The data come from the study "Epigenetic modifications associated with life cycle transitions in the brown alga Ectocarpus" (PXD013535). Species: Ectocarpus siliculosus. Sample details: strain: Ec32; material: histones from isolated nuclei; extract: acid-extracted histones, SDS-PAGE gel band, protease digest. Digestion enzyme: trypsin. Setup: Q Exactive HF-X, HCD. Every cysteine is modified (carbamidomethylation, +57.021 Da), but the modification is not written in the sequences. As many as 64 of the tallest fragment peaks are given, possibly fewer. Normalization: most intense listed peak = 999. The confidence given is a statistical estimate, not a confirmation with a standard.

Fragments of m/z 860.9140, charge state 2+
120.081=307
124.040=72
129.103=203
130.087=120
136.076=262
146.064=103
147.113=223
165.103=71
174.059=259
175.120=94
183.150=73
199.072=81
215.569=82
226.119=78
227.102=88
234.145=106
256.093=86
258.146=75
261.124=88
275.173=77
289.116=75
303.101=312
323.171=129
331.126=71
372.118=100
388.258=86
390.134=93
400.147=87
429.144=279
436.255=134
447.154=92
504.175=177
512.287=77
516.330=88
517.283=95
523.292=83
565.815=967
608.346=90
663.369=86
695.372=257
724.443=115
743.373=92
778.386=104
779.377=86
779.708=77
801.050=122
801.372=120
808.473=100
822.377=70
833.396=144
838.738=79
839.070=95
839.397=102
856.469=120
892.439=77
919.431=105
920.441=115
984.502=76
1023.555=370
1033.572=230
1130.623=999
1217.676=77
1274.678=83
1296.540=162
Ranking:
1. (+42.01)-MESGGSPPQISGYLQK - 99%
Modified residues: acetylation on the N-terminus | Elemental formula: C74H117N19O26S | Bonds covered: 12 of 15 | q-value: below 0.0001 | Protein: PH domain-containing protein (Esi_0058_0020, D7G4R3) | Observed mass: 1719.813 Da
Peaks accounted for: 147.113: y1, 275.173: y2, 388.258: y3, 608.346: y5, 695.372: y6, 1033.572: y9, 517.283: y9^2, 1130.623: y10, 565.815: y10^2, 1274.678: y12, 174.059: b1, 303.101: b2, 390.134: b3, 447.154: b4, 504.175: b5, 129.103: y1-H2O, 130.087: y1-NH3, 258.146: y2-NH3, 372.118: b3-H2O, 429.144: b4-H2O, 146.064: a1, 226.119: PQ internal, 289.116: SGGS internal, 323.171: PPQ internal, 331.126: ESGG internal, 436.255: PPQI internal, 523.292: PPQIS internal, 136.076: imm(Y)
Probable second peptide in the scan: RVFIM(+15.99)DNCEDLM(+15.99)PEYLQFVK (3+), giving 516.330: b4, 663.369: b5, 892.439: b7, 1023.555: y8, 1296.540: b10